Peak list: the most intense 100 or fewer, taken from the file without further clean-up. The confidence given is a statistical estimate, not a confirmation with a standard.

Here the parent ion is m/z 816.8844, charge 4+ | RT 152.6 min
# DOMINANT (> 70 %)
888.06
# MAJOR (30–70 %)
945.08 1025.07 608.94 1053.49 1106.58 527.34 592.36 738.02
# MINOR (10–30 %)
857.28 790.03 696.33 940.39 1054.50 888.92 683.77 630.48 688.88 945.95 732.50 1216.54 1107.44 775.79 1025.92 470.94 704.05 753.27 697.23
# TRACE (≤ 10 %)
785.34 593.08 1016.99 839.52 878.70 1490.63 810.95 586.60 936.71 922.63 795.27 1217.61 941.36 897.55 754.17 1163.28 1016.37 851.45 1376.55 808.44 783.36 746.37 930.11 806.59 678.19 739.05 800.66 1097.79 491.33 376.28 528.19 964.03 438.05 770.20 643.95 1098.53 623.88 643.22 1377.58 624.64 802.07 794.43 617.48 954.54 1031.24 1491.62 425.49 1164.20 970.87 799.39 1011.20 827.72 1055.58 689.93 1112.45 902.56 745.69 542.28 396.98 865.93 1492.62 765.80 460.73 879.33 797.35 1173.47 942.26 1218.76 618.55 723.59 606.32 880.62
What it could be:
* (+229.16)-FSTMPFLYC(+57.02)NPGDVC(+57.02)YYASRN(+0.98)DK(+229.16) [0.98]
Calculated monoisotopic mass: 3263.5132 Da
Mass error: -1.4 ppm
Bond coverage: 13 of 22
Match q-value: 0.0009
Protein match: Collagen alpha-2(IV) chain (COL4A2, P08572)
Organism: Homo sapiens
Stretches of unproven order: F1-M4, P5-F6, C15-R20
Ion assignments: y1 376.28, b6^2 470.94, y2 491.33, b7^2 527.34, y13^3 592.36, y3 606.32, b8^2 608.94, y14^3 630.48, y15^3 683.77, b9^2 688.88, b4 696.33, b4 13C 697.23, y9^2 704.05, y16^3 738.02, y10^2 753.27, y17^3 775.79, b11-H2O^2 785.34, y11^2 810.95, y12^2 839.52, y19^3 857.28, y13^2 888.06, b6 940.39, b6 13C 941.36, y14^2 945.08, y15^2 1025.07, b7 1053.49, b7 13C 1054.50, y16^2 1106.58, b8 1216.54, b8 13C 1217.61, b9 1376.55, b9 13C 1377.58, b10 1490.63, b10 13C 1491.62

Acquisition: The sample originates from Homo sapiens. Enzyme: trypsin. MS instrument: Orbitrap Fusion | fragmentation: CID. Fragments were measured at unit resolution, so match them within 0.5 m/z.